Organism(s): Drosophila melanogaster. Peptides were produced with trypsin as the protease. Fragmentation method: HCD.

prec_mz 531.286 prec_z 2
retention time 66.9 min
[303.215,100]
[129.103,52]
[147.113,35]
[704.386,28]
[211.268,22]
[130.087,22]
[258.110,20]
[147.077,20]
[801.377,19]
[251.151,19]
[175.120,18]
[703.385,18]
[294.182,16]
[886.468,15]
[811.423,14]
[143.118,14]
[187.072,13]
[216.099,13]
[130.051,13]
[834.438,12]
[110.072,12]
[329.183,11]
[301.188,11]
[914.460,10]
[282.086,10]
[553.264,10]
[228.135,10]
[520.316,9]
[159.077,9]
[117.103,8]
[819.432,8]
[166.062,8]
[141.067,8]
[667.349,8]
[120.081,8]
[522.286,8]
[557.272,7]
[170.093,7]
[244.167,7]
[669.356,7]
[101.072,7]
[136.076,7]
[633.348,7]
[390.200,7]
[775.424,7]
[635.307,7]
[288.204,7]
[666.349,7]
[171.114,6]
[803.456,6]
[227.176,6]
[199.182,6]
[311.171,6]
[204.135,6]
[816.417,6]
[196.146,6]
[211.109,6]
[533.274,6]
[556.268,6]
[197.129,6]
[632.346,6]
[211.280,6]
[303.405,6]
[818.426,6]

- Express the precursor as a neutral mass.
  1060.557 Da, obtained as 2 × (m/z − 1.00728).

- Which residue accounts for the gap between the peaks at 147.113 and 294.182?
  The gap amounts to 147.069; the matching residue is phenylalanine (F) at residue mass 147.068.

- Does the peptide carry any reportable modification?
  No, there is none to report.

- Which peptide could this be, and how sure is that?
  IHTSTIDFK (confidence 0.98)

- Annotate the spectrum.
  110.072 is imm(H), 120.081 is imm(F), 129.103 is y1-18, 130.087 is y1-17, 147.113 is y1, 251.151 is b2, 294.182 is y2, 811.423 is y7

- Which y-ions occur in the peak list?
  y1, y2 and y7.

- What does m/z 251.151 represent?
  m/z 251.151, ion b2, the first 2 residues (IH), charge 1+.